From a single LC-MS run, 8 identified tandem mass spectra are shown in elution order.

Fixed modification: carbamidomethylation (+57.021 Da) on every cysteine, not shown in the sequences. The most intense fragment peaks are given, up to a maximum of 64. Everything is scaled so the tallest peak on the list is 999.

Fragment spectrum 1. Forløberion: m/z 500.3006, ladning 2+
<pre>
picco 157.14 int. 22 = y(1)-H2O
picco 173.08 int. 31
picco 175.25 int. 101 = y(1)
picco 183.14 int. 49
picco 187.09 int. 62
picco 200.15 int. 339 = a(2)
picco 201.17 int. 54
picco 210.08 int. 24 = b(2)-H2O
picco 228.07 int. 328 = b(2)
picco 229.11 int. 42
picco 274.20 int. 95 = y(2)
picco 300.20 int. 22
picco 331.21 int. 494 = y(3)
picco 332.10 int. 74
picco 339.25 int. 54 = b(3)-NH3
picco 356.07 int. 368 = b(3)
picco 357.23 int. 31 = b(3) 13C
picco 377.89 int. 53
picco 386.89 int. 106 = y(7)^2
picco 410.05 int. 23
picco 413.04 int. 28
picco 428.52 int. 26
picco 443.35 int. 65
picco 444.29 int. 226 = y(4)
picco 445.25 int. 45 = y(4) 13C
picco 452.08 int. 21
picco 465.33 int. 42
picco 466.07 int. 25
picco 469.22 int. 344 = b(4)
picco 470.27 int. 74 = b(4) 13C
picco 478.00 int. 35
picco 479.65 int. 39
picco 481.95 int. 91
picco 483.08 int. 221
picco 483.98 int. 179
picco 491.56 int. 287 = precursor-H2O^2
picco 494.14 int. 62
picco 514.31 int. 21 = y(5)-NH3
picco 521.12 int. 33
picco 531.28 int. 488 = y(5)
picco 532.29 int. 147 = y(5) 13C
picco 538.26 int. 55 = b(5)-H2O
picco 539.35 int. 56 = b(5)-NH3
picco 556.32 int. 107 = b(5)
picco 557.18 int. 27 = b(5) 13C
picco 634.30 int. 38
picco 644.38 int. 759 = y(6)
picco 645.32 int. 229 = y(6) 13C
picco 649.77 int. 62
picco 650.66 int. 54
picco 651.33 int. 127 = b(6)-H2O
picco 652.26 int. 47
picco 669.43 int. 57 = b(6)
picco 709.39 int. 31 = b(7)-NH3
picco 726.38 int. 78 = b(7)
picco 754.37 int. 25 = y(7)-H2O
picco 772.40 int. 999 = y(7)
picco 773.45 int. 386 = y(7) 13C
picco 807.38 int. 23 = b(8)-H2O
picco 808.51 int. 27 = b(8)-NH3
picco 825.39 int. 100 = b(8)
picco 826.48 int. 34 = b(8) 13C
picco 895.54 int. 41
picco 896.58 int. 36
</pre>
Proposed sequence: NLQLSIGVR
Conf.: 99%
Chemical formula: C43H78N14O13
Monoisotopic mass: 998.5873 Da
Matched intensity: 81%
Backbone bonds with an ion: 7 of 8
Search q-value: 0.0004

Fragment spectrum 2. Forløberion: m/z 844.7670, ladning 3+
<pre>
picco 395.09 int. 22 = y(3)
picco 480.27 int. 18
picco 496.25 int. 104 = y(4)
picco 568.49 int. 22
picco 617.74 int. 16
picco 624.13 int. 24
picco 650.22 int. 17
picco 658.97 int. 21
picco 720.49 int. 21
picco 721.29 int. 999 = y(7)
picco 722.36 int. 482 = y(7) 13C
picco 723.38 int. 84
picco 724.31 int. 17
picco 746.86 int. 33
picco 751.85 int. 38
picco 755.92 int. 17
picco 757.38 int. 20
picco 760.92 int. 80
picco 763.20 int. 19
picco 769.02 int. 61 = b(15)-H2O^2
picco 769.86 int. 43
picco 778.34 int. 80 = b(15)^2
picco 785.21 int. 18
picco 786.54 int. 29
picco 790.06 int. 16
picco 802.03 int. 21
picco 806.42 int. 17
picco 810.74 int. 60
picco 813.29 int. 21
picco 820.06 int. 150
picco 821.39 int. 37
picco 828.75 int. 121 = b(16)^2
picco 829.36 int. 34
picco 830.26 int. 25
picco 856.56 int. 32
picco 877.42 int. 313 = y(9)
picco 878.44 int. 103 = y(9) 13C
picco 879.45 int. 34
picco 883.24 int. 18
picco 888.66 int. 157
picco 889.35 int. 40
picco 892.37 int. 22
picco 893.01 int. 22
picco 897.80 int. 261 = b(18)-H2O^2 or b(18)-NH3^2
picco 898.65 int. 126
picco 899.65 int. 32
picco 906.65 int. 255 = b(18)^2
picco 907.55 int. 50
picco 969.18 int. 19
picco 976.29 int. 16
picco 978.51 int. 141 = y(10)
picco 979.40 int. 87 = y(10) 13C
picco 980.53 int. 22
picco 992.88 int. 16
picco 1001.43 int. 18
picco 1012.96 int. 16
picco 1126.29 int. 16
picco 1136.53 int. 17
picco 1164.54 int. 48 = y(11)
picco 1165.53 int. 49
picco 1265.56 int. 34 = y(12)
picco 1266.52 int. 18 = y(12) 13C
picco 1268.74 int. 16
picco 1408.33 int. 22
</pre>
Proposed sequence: VHLTQAGSSSVSITWTGVPGATGYR
Conf.: 90%
Chemical formula: C111H174N32O36
Monoisotopic mass: 2531.2769 Da
Matched intensity: 65%
Backbone bonds with an ion: 7 of 24
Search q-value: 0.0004
Protein: Collagen alpha-1(VII) chain (Col7a1, Q63870)

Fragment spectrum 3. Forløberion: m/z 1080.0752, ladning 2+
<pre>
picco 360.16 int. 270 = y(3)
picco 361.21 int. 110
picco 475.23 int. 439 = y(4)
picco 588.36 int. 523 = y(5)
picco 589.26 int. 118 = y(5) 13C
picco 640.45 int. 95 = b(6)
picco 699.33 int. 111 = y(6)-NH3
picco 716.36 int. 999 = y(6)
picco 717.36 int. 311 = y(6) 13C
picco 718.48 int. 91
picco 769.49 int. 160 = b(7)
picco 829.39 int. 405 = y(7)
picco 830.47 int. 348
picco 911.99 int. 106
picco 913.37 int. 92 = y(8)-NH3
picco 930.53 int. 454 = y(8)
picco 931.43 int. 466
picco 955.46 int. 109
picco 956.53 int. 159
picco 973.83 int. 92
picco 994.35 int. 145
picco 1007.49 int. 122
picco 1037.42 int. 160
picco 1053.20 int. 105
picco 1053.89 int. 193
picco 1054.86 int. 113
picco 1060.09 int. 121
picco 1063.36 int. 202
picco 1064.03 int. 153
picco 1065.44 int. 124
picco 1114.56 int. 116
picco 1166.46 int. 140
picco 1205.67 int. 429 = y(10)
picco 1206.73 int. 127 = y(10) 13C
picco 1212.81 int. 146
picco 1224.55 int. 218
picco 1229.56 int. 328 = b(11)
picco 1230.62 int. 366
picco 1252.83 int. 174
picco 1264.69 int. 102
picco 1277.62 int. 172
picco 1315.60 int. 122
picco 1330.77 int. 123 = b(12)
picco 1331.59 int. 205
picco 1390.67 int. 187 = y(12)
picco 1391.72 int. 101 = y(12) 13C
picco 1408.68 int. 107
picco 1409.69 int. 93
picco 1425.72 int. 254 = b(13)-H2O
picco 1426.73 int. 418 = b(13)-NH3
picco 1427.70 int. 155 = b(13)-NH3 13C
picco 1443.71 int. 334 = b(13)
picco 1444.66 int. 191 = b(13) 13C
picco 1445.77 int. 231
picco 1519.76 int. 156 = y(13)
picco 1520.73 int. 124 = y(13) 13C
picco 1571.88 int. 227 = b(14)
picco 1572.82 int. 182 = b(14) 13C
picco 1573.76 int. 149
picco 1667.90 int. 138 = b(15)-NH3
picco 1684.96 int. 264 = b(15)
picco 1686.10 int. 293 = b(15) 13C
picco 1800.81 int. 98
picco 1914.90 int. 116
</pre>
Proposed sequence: IIIATQENAQFTLQIDNAR
Conf.: 99%
Chemical formula: C94H155N27O31
Monoisotopic mass: 2158.1382 Da
Matched intensity: 59%
Backbone bonds with an ion: 9 of 18
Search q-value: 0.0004

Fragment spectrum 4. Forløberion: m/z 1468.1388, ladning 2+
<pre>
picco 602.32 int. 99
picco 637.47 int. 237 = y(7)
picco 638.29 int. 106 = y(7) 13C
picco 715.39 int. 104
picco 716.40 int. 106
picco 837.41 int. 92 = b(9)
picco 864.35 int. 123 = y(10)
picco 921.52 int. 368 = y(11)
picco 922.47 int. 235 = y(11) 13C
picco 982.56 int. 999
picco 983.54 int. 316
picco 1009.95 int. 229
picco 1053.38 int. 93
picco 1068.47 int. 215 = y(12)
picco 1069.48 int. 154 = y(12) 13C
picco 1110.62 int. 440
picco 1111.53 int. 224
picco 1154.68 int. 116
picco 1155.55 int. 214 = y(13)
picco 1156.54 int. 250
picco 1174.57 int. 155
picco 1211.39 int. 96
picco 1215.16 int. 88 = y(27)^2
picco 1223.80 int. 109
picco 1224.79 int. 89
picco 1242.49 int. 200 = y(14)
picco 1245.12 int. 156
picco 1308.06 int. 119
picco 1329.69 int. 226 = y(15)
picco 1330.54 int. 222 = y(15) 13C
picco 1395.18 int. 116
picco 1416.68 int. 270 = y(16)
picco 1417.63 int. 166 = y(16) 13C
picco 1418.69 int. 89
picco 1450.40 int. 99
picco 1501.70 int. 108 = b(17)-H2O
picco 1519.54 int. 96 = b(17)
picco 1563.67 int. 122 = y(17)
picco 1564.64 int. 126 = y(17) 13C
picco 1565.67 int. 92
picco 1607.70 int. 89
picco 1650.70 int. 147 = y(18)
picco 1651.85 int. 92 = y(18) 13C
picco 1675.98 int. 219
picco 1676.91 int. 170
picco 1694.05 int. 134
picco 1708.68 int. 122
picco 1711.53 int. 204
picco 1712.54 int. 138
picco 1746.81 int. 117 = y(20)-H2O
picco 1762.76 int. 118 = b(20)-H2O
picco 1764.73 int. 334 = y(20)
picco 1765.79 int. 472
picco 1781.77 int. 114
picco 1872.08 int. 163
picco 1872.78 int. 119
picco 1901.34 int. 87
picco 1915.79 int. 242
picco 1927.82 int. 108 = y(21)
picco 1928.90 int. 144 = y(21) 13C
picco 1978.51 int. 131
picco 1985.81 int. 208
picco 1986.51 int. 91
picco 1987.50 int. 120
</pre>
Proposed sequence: FSSGGACGIGGGYGGSFSSSSFGGGLGSGFGGR
Conf.: 90%
Chemical formula: C125H179N37O44S
Monoisotopic mass: 2934.2627 Da
Matched intensity: 39%
Backbone bonds with an ion: 14 of 32
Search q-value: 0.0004
Protein: Keratin, type I cytoskeletal 14 (Krt14, Q61781)

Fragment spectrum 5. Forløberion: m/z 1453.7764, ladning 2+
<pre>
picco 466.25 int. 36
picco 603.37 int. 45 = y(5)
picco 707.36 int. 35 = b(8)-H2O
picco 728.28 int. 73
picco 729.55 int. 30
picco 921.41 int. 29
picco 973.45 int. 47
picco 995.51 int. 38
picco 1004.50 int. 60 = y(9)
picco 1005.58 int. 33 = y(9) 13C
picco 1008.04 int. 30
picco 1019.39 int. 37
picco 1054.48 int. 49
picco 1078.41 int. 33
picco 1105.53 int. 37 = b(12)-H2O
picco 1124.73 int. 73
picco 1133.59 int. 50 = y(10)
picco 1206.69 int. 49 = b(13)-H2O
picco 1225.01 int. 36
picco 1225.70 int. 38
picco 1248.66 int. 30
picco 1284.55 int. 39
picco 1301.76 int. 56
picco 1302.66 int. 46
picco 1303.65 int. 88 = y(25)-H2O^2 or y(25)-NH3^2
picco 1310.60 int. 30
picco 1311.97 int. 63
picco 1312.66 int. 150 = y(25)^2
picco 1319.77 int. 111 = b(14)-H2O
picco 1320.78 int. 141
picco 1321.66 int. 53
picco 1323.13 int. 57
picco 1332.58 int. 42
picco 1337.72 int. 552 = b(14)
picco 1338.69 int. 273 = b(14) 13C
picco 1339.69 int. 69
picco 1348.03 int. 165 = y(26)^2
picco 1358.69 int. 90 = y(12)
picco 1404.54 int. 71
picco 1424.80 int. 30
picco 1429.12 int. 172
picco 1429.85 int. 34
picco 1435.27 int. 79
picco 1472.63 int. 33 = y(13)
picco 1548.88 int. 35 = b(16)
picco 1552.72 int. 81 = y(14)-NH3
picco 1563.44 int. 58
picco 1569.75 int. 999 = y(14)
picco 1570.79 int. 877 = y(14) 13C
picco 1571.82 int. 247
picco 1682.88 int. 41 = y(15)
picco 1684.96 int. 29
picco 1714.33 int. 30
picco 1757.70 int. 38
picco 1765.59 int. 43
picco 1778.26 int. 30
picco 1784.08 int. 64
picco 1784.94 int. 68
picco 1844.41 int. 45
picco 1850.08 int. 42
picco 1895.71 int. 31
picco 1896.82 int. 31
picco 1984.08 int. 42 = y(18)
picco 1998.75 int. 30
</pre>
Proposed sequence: VIAPGSSLPTSLTIPNPQETSNVVVTER
Conf.: 90%
Chemical formula: C126H212N34O44
Monoisotopic mass: 2905.5397 Da
Matched intensity: 62%
Backbone bonds with an ion: 10 of 27
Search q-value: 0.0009
Protein: Desmoglein-1-alpha (Dsg1a, Q61495)

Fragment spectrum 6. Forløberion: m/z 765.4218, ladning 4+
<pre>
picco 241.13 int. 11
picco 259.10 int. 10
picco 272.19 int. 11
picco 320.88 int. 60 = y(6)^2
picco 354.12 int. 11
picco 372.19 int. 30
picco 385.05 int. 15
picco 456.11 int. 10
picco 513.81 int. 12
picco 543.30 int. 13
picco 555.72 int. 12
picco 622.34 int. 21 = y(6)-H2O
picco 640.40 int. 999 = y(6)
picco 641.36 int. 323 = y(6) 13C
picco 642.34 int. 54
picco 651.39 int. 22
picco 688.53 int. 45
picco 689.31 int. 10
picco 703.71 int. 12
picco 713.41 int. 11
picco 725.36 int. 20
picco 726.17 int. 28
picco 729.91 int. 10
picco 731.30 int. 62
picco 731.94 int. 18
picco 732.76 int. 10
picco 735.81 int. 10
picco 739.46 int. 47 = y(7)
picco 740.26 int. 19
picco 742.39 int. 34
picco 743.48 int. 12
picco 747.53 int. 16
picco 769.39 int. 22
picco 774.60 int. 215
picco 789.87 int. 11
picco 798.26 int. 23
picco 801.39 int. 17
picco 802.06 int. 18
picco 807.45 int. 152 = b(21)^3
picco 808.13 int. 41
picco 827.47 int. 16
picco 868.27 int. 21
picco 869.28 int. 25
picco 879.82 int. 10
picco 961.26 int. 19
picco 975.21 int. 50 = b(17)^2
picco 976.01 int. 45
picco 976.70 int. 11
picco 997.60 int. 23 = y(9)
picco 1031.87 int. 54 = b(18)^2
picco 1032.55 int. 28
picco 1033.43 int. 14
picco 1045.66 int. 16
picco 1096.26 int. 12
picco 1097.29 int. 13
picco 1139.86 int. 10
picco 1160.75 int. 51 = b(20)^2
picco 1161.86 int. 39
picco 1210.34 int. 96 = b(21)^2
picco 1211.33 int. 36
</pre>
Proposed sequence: VLGKLPSLAFLYM(+15.99)EKNQLEEVPSALPR
Conf.: 99%
Chemical formula: C140H228N34O40S
Monoisotopic mass: 3057.6573 Da
Matched intensity: 61%
Backbone bonds with an ion: 4 of 26
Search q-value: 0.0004
Protein: Prolargin (Prelp, Q9JK53)

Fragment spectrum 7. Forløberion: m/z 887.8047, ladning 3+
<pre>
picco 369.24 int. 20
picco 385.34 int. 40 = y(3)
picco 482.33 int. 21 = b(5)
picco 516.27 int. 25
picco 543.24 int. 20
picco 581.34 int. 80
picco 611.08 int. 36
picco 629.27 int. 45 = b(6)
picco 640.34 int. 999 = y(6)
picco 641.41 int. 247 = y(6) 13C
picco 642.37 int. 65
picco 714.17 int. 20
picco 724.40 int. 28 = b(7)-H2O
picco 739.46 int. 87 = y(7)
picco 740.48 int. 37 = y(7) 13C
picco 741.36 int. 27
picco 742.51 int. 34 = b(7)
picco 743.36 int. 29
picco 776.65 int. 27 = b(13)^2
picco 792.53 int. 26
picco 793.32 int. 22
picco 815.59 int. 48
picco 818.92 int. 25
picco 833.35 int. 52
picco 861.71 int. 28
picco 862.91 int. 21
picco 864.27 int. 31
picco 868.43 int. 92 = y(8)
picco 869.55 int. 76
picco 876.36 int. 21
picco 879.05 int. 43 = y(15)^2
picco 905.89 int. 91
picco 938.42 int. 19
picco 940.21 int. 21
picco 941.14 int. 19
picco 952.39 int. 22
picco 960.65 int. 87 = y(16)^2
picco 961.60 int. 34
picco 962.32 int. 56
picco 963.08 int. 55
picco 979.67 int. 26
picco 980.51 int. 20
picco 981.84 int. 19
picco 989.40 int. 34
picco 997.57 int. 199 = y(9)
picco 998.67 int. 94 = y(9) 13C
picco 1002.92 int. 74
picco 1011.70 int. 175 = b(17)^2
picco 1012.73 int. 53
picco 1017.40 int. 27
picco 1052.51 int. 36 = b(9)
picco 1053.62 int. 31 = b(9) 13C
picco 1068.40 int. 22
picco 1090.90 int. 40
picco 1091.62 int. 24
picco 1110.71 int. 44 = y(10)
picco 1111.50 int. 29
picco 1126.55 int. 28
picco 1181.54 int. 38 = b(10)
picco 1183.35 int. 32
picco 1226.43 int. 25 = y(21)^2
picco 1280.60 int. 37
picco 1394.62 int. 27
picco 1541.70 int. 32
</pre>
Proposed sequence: LPSLAFLYM(+15.99)EKNQLEEVPSALPR
Conf.: 99%
Chemical formula: C121H193N29O36S
Monoisotopic mass: 2660.3884 Da
Matched intensity: 62%
Backbone bonds with an ion: 13 of 22
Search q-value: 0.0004
Protein: Prolargin (Prelp, Q9JK53)

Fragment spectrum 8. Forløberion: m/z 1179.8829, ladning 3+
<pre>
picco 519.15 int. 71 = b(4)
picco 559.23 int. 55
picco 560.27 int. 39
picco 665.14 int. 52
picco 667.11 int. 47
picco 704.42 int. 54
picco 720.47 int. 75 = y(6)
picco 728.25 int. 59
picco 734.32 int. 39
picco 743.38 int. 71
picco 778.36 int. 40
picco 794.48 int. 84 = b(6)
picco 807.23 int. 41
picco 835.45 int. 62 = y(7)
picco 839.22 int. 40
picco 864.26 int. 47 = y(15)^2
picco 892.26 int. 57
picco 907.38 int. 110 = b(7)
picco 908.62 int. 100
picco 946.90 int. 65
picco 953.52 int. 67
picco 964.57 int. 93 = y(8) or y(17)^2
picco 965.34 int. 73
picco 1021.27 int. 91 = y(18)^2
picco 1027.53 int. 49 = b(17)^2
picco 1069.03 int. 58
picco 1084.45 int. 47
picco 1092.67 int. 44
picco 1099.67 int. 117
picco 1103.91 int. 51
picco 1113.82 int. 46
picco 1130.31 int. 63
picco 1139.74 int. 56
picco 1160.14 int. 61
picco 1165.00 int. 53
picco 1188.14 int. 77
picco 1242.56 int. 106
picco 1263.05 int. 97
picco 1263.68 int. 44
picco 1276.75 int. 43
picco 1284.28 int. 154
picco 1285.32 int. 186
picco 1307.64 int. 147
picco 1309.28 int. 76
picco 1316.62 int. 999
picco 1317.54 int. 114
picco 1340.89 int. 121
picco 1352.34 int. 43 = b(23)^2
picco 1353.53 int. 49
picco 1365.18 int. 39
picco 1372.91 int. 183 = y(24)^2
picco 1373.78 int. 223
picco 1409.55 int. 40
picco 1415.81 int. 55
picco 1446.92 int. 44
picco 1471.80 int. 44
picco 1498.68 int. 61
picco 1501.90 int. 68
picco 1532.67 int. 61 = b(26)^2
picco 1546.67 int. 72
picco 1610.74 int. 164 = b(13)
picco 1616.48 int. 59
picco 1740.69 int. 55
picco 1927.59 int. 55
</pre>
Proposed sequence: IEFEQFLPM(+15.99)M(+15.99)QAISNNKDQGGYEDFVEGLR
Conf.: 90%
Chemical formula: C155H233N39O52S2
Monoisotopic mass: 3536.6228 Da
Matched intensity: 20%
Backbone bonds with an ion: 10 of 29
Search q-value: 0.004
Protein: Myosin light chain 1/3, skeletal muscle isoform (Myl1, P05977)

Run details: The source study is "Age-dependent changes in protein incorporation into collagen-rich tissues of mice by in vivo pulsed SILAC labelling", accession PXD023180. Sample origin: Mus musculus. The sample: treatment: pulsed SILAC heavy lysine diet. Proteins were digested with trypsin. How were the ions fragmented? By CID. The fragment scans are low resolution (about ±0.5 m/z).